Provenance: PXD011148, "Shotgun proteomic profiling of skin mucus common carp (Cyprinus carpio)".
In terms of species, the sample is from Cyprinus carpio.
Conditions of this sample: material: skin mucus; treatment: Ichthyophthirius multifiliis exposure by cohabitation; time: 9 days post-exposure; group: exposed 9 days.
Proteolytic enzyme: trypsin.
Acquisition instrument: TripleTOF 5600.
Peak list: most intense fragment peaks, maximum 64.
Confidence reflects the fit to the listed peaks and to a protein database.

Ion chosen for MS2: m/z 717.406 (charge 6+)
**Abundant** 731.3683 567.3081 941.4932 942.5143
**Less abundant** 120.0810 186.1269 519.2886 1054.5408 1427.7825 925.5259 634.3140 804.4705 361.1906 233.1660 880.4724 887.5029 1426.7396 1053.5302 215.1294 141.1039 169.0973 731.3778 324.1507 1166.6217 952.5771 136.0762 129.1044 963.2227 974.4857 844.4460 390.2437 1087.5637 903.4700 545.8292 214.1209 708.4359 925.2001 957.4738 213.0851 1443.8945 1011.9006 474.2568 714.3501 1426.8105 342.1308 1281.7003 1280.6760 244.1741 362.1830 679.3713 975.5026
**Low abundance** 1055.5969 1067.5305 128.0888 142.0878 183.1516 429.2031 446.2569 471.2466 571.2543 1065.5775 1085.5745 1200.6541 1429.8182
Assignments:
- 120.08: F immonium
- 136.08: Y immonium
- 141.10: internal PA-28
- 169.10: internal PA
- 186.13: a2
- 213.09: internal PD
- 214.12: b2
- 342.13: internal PDE
- 361.19: b3
- 390.24: y3
- 519.29: y4
- 634.31: y5
- 714.35: y6-17
- 731.37: y6
- 844.45: y7
- 887.50: y23^3
- 941.49: y8
- 1055.60: y18^2
- 1166.62: b11-17
- 1280.68: b12-18
- 1426.81: y12-17
Possible sequences:
* NVFIIGATNRPDIIDPAILRPGRLDQLIYIPLPDEKSR - highly likely, 90%
Modified residues: none | Formula: C195H320N54O55 | Calculated mass: 4298.3903 Da | Neutral mass: 4298.392 Da | Order not fixed by the main ion series: N1-V2, I4-D15, P16-R20, P21-I30, K36-R38